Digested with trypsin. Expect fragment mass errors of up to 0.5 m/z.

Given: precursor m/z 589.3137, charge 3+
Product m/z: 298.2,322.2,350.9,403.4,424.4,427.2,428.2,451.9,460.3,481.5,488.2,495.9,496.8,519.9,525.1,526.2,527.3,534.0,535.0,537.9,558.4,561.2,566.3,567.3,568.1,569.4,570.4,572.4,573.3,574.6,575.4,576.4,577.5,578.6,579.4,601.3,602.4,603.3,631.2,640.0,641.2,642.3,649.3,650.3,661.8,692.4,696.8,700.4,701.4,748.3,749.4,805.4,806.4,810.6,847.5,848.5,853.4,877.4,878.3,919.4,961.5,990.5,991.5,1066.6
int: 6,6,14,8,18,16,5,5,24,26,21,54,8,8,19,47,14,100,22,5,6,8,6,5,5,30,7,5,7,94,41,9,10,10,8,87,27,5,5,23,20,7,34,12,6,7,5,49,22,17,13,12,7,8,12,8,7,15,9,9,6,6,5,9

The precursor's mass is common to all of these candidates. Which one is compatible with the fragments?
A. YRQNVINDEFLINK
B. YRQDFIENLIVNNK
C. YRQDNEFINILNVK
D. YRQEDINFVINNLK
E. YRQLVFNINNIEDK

Candidate D.

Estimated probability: 99%
Peak annotations:
y4: 488.2
y5: 601.3
y6: 700.4
y6++: 350.9
y7: 847.5
y7++: 424.4
y8: 961.5
y8++: 481.5
y9++: 537.9
b5: 692.4
b6: 805.4
b6++: 403.4
b7: 919.4
b7++: 460.3
b8: 1066.6
b8++: 534.0
b10++: 640.0
b11++: 696.8
b13++: 810.6
y5 iso1: 602.4
y6 iso1: 701.4
b6 iso1: 806.4
y7 iso1: 848.5